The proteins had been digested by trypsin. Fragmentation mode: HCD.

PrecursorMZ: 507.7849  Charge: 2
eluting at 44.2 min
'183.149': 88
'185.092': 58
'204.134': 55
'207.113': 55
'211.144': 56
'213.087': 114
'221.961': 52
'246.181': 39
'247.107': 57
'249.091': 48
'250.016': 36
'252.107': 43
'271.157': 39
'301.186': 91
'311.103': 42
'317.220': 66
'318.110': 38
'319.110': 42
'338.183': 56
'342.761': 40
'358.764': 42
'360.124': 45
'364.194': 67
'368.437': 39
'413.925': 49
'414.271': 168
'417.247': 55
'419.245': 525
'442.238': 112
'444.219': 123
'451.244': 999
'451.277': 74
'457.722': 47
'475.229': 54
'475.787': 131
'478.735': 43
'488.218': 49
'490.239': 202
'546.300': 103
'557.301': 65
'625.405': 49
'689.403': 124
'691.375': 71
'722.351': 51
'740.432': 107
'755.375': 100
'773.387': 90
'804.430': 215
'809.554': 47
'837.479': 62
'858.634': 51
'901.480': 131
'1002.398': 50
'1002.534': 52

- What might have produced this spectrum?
  LPDM(+15.99)KPAVK (99%)

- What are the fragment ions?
  y2 (246.181) | y3 (317.220) | y4 (414.271) | y6 (689.403) | y7 (804.430) | y8 (901.480) | y8++ (451.244) | b2 (211.144) | y6-CH4SO (625.405) | y7-CH4SO (740.432) | y8-CH4SO (837.479) | y8-CH4SO++ (419.245) | y8-H2O++ (442.238) | a2 (183.149) | prec-CH4SO++ (475.787) | int PDM(+15.99) (360.124) | int PDM(+15.99)K (488.218)